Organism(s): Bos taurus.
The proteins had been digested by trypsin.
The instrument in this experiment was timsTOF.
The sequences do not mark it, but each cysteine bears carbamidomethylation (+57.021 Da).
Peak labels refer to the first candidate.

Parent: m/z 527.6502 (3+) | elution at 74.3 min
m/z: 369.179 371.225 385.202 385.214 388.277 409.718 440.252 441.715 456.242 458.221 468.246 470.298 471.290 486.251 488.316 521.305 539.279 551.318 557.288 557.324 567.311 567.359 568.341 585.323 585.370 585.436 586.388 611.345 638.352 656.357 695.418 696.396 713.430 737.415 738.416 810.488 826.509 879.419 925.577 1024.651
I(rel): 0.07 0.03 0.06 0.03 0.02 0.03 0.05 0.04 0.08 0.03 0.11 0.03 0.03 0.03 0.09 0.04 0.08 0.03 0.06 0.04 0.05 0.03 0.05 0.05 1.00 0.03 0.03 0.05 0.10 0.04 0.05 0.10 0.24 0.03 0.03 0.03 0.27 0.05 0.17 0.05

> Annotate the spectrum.
371.225 VATV internal
385.202 b4
456.242 b5
471.290 y4-NH3
488.316 y4
539.279 b6-H2O
557.288 b6
567.359 y5-H2O
568.341 y5-NH3
585.370 y5
638.352 b7-H2O
656.357 b7
695.418 y6-H2O
696.396 y6-NH3
713.430 y6
737.415 b8-H2O
826.509 y7
925.577 y8
1024.651 y9

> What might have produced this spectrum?
AVDVATVVIQPTVLR
Match probability: 99%

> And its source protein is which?
Prostaglandin F2 receptor negative regulator (PTGFRN, F1MT41), residues 266 to 280.

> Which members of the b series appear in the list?
b4, b5, b6 and b7.

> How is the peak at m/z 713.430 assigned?
Peak at m/z 713.430, assigned y6: the last 6 residues (QPTVLR), charge 1+.